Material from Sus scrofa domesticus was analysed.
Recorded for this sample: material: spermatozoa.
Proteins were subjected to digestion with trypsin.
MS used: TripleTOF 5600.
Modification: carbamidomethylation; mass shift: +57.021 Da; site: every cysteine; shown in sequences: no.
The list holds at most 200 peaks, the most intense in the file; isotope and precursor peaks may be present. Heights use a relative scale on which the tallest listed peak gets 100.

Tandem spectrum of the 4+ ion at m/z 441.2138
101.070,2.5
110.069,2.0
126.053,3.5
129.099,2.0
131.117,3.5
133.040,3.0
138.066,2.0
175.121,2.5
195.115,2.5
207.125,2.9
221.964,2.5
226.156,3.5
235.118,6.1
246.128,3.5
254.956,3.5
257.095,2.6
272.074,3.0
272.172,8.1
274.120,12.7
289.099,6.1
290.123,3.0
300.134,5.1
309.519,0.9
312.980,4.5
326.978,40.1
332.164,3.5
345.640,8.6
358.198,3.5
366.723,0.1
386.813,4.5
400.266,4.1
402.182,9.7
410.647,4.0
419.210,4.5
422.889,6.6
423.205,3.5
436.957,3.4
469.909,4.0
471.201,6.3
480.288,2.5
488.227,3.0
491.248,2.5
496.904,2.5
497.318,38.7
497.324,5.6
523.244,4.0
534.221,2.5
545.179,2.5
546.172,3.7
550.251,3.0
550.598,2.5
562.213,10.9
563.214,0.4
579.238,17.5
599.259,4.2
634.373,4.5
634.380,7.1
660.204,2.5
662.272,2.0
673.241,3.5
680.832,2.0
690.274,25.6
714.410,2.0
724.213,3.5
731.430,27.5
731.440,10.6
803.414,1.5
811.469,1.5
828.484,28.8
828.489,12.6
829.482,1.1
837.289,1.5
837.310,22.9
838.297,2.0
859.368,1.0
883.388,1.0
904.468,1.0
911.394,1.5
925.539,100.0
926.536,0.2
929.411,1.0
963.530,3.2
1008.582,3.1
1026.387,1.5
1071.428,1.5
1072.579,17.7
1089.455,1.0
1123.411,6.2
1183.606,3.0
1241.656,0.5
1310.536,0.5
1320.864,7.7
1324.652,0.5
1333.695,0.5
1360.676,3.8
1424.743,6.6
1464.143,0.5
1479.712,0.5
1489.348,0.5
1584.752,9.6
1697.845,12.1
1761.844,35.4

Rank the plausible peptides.
LCQCQM[Oxidation]PPPHPKPR
ID confidence: very high, 99%

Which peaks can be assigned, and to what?
925.539 y(8); 497.318 y(4); 1761.844 p; 828.484 y(7); 731.430 y(6); 690.274 b(5); 837.310 b(6); 1072.579 y(9); 274.120 b(2); 562.213 b(4); 402.182 b(3); 1584.752 y(13)-CH4SO; 272.172 y(2); 634.380 y(5); 235.118 internal PH; 289.099 internal CQ; 400.266 y(3); 1360.676 y(11); 246.128 a(2); 358.198 y(9) 3+; 673.241 b(5)-NH3; 226.156 internal PK; 436.957 p-NH3 4+; 1008.582 y(9)-CH4SO; 550.251 y(13) 3+; 1183.606 y(10)-NH3; 207.125 internal PH-CO; 101.070 imm(Q); 175.121 y(1); 195.115 internal PP; 480.288 y(4)-NH3; 496.904 y(12) 3+; 534.221 a(4); 545.179 b(4)-NH3; 110.069 imm(H); 662.272 a(5); 680.832 y(11) 2+; 714.410 y(6)-NH3; 811.469 y(7)-NH3; 829.482 y(7) isotope; 563.214 b(4) isotope; 926.536 y(8) isotope

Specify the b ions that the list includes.
b2, b3, b4, b5 and b6.

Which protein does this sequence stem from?
Cylicin N-terminal domain-containing protein (A0A8D2C4V7), residues 623 to 636 (not unique: other genes encoding it, 8).

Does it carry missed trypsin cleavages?
No missed sites.